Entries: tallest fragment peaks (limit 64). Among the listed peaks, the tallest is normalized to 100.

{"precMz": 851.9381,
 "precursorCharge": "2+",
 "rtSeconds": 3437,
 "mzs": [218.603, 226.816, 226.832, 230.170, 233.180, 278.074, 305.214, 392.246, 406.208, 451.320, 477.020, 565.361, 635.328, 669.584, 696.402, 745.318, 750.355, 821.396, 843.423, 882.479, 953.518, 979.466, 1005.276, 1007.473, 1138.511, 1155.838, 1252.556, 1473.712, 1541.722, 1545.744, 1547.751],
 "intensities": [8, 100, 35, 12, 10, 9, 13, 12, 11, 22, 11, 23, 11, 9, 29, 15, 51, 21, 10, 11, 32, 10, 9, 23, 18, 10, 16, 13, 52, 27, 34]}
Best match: (+304.21)-SGGEDAWMNK(+304.21)
Probability: 99%
Elemental formula: C61[13C]14H117N15[15N]4O23S
Explained intensity: 44%
Cleavages seen: 7 of 9
Precursor neutral mass: 1701.862 Da
Identified fragments: 305.214: intact tag, 392.246: b1, 451.320: y1, 565.361: y2, 635.328: b4, 696.402: y3, 750.355: b5, 821.396: b6, 843.423: prec-NH3 2+, 882.479: y4, 953.518: y5, 1007.473: b7, 1138.511: b8, 1252.556: b9

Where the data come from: This sample is of Bdellovibrio bacteriovorus HD100 origin. Recorded for this sample: strain: HD100 and K-12 MG1655; material: cell pellet; genotype: wild type; medium: Ca/HEPES buffer. Proteolysis: trypsin. The experiment used Orbitrap Fusion Lumos as its mass spectrometer.